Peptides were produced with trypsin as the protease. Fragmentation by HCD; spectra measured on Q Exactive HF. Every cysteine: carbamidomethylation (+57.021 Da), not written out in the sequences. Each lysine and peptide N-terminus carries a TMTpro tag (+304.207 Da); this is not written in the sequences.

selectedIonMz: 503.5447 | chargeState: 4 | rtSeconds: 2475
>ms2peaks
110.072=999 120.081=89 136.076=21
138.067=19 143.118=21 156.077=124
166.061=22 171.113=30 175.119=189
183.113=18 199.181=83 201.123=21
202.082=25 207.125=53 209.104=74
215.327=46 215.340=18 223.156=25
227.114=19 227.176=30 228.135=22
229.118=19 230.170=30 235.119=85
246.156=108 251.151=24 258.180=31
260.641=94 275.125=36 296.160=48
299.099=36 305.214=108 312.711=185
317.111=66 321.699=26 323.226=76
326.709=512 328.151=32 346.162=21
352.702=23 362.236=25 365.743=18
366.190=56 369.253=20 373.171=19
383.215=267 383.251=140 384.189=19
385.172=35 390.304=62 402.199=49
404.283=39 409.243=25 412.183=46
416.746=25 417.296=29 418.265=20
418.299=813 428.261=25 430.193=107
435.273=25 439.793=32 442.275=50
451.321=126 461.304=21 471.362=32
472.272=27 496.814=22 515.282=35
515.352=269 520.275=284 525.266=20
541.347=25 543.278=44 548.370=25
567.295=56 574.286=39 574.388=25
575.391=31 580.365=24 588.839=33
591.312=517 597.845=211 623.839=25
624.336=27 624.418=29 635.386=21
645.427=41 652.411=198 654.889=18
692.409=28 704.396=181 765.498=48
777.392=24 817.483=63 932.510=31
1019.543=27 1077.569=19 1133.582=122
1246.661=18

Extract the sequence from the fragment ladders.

Precursor record: m/z 503.5447 | charge 4+ | neutral mass 2010.150 Da.

The y series is read from the C-terminus and starts from water plus a proton (19.018):
y1 175.119: +156.101 = R
y2 246.156: +71.037 = A
y3 383.215: +137.059 = H
y4 520.275: +137.060 = H
y5 591.312: +71.037 = A
y6 704.396: +113.084 = L/I
y7 817.483: +113.087 = L/I
y8 932.510: +115.027 = D
y9 1019.543: +87.033 = S
y? 1133.582: +114.039 = a gap consistent with N, or G + G
y? 1246.661: +113.079 = L/I
Step from the final y ion to the whole peptide (MH+): 764.50 = a gap that this step does not resolve

b ladder (N-terminus first), start = proton (1.007):
b1 418.299: +417.292 = L/I with the terminal +304.21
b2 515.352: +97.053 = P
b3 652.411: +137.059 = H
b4 765.498: +113.087 = L/I

Putting the steps together: LPHLL{114.039}SDLLAHHAR. This is not a full sequence. Leu and Ile weigh the same, so both are written L.

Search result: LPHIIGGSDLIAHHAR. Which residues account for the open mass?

The gap of 114.039 is GG, calculated 114.043.
The whole peptide comes to 2010.145 Da, against 2010.150 measured.

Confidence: 99%
Annotation: 175.12 y1 +R, 246.16 y2 +A, 383.22 y3 +H, 520.28 y4 +H, 260.64 y4 2+, 591.31 y5 +A, 296.16 y5 2+, 704.40 y6 +I, 352.70 y6 2+, 817.48 y7 +L, 409.24 y7 2+, 932.51 y8 +D, 1019.54 y9 +S, 1133.58 y11 +GG, 567.30 y11 2+, 1246.66 y12 +I, 623.84 y12 2+, 418.30 b1 +L, 515.35 b2 +P, 652.41 b3 +H, 326.71 b3 2+, 765.50 b4 +I, 383.25 b4 2+, 439.79 b5 2+ +I, 496.81 b7 2+ +GG, 597.85 b9 2+ +SD, 366.19 y3-NH3, 574.29 y5-NH3, 588.84 b9-H2O 2+, 390.30 a1, 624.42 a3, 143.12 internal-IG-CO, 171.11 internal-IG, 199.18 internal-II-CO, 201.12 internal-DL-CO, 202.08 internal-GGS, 207.13 internal-PH-CO, 209.10 internal-AH, 223.16 internal-HI-CO, 227.18 internal-II, 228.14 internal-IGG, 229.12 internal-DL, 235.12 internal-PH, 251.15 internal-HI, 275.13 internal-HH, 317.11 internal-GGSD, 346.16 internal-AHH, 373.17 internal-GSDL, 435.27 internal-LIAH, 110.07 Imm-H, 305.21 cleaved tag, 624.34 y12 2+ isotope